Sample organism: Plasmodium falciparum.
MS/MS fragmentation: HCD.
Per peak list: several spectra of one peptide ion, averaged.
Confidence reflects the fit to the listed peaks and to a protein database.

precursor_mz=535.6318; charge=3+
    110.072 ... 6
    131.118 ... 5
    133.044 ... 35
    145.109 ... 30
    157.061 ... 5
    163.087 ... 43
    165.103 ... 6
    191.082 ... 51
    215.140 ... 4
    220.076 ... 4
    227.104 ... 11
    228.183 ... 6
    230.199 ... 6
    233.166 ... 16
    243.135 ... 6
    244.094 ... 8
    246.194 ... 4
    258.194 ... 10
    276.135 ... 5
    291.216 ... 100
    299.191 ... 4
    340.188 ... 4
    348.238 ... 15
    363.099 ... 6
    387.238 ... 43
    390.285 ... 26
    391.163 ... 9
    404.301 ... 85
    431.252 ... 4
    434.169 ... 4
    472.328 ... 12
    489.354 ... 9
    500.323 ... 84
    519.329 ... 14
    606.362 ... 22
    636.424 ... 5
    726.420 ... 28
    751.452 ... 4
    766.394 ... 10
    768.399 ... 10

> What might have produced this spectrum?
1. [iTRAQ4plex]-LELPELC[Carbamidomethyl]SDLK[iTRAQ4plex], almost certain, 99%

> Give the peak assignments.
133.044 imm(C(cam)) | 145.109 tag ion | 215.140 internal-EL-CO | 227.104 internal-PE | 230.199 a1+ | 243.135 internal-EL | 258.194 b1+ | 291.216 y1+ | 340.188 internal-ELP | 363.099 internal-C[Carbamidomethyl]SD | 387.238 b2+ | 404.301 y2+ | 472.328 a3+ | 500.323 b3+ | 519.329 y3+ | 606.362 y4+ | 726.420 b5+ | 766.394 y5+

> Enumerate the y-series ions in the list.
y1, y2, y3, y4 and y5.